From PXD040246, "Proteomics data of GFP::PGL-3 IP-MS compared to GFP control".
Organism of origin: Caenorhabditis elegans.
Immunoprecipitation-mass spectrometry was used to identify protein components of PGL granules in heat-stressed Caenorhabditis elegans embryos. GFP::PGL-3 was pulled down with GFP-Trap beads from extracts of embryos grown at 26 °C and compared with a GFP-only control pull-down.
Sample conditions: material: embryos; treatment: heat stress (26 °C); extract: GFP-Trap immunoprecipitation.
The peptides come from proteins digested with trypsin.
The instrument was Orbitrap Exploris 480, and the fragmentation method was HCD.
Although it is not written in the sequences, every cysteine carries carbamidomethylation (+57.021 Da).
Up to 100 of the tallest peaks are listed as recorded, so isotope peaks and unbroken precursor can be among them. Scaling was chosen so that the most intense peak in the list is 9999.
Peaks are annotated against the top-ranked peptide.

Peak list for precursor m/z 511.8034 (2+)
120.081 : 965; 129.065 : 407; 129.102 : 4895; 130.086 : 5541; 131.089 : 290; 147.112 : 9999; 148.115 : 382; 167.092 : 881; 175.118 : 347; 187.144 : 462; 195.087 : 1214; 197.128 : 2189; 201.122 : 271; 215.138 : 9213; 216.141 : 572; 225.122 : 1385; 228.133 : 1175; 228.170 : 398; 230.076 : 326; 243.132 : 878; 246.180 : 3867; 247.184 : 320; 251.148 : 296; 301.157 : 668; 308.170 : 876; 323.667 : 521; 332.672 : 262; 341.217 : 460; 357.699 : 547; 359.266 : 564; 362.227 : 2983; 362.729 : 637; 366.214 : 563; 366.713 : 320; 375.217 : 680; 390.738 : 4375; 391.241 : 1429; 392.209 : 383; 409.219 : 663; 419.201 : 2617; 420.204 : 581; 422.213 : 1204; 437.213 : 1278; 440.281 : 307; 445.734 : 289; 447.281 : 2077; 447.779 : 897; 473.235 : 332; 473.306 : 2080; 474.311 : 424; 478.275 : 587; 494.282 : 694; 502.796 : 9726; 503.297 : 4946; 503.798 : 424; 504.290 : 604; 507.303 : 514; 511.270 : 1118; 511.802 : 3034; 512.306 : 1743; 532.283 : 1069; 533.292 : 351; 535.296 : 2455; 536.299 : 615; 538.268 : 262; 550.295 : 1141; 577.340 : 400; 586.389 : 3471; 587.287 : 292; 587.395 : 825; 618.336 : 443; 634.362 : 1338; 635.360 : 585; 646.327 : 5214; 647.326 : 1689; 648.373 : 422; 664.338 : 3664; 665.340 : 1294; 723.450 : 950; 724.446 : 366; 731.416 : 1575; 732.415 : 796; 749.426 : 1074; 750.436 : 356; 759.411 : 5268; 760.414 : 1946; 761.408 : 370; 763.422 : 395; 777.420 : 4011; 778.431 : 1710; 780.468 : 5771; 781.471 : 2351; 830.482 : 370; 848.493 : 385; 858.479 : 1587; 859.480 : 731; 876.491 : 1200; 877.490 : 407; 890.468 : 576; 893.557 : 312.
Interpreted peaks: 147.112 y1, 246.180 y2, 359.266 y3, 473.306 y4, 586.389 y5, 723.450 y6, 362.227 y6(2+), 780.468 y7, 390.738 y7(2+), 893.557 y8, 447.281 y8(2+), 243.132 b2, 437.213 b4, 550.295 b5, 664.338 b6, 332.672 b6(2+), 777.420 b7, 876.491 b8, 129.102 y1-H2O, 130.086 y1-NH3, 228.170 y2-H2O, 225.122 b2-H2O, 419.201 b4-H2O, 532.283 b5-H2O, 646.327 b6-H2O, 323.667 b6-H2O(2+), 759.411 b7-H2O, 858.479 b8-H2O, 215.138 a2, 409.219 a4, 749.426 a7, 848.493 a8, 502.796 precursor-H2O(2+), 511.802 precursor(2+), 167.092 int(GH-CO), 195.087 int(GH), 228.133 int(IN), 251.148 int(HI), 308.170 int(LGH), 341.217 int(INI), 422.213 int(GHIN), 440.281 int(INIV), 478.275 int(HINI), 131.089 y1-NH3 13C, 148.115 y1 13C, 216.141 a2 13C, 247.184 y2 13C, 362.729 y6(2+) 13C, 391.241 y7(2+) 13C, 420.204 b4-H2O 13C, 447.779 y8(2+) 13C, 474.311 y4 13C, 503.297 precursor-H2O(2+) 13C, 503.798 precursor-H2O(2+) 13C2, 512.306 precursor(2+) 13C, 587.395 y5 13C, 647.326 b6-H2O 13C, 665.340 b6 13C, 750.436 a7 13C, 760.414 b7-H2O 13C, 781.471 y7 13C, 859.480 b8-H2O 13C, 877.490 b8 13C
Best candidate: ELGHINIVK, very high
Chemical formula: C46H79N13O13
Calculated mass: 1021.5920 Da
Precursor error: +0.2 ppm
Intensity explained: 84%
Backbone bonds with an ion: 8 of 8
From protein: Serine/threonine-protein kinase plk-1 (plk-1, P34331)
Residues: 92-100
Neutral mass: 1021.592 Da
Order not fixed by the main ion series: none